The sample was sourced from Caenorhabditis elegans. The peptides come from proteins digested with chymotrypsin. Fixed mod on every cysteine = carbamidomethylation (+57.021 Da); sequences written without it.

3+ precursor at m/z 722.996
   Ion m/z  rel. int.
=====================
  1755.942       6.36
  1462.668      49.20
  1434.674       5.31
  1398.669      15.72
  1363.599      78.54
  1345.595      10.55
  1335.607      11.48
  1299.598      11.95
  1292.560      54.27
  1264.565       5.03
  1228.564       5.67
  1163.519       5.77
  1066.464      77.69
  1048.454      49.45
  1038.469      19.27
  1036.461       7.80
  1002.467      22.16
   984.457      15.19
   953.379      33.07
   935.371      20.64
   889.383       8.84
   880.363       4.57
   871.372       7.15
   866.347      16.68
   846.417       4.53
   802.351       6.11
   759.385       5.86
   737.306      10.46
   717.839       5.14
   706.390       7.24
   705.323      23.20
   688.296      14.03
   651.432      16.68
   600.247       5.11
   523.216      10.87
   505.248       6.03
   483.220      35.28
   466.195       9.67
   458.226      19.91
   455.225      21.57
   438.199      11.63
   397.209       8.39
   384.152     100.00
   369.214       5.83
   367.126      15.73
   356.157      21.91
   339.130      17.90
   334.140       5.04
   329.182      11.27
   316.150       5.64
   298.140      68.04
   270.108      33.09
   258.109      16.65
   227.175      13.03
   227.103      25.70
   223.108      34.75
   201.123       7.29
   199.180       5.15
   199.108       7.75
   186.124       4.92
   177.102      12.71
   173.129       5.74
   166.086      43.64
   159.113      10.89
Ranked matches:
* SVEM[Oxidation]HHESLPEAVPGDNVGF: 0.99
Calculated mass: 2165.9688 Da
Share of listed intensity explained: 77%
Protein match: Elongation factor 1-alpha (eef-1A.1, P53013)
Precursor neutral mass: 2165.966 Da
Termini: one end was not made by the enzyme
Order not fixed by the main ion series: S1-E3, M4-H5, P14-V18
Peak labels: [(159.113, "a2"), (166.086, "y1"), (173.129, "SL-CO internal"), (199.108, "PE-CO internal"), (201.123, "SL internal"), (223.108, "y2"), (227.103, "PE internal"), (270.108, "PGD internal"), (298.140, "b3-H2O"), (316.150, "b3"), (384.152, "PGDN internal"), (397.209, "PEAV internal"), (483.220, "PGDNV internal"), (600.247, "b5"), (688.296, "y7-NH3"), (705.323, "y7"), (737.306, "b6"), (802.351, "b7-CH4SO"), (866.347, "b7"), (889.383, "b8-CH4SO"), (935.371, "b8-H2O"), (953.379, "b8"), (1002.467, "b9-CH4SO"), (1038.469, "a9"), (1048.454, "b9-H2O"), (1066.464, "b9"), (1163.519, "b10"), (1228.564, "b11-CH4SO"), (1264.565, "a11"), (1292.560, "b11"), (1299.598, "b12-CH4SO"), (1335.607, "a12"), (1345.595, "b12-H2O"), (1363.599, "b12"), (1398.669, "b13-CH4SO"), (1434.674, "a13"), (1462.668, "b13")]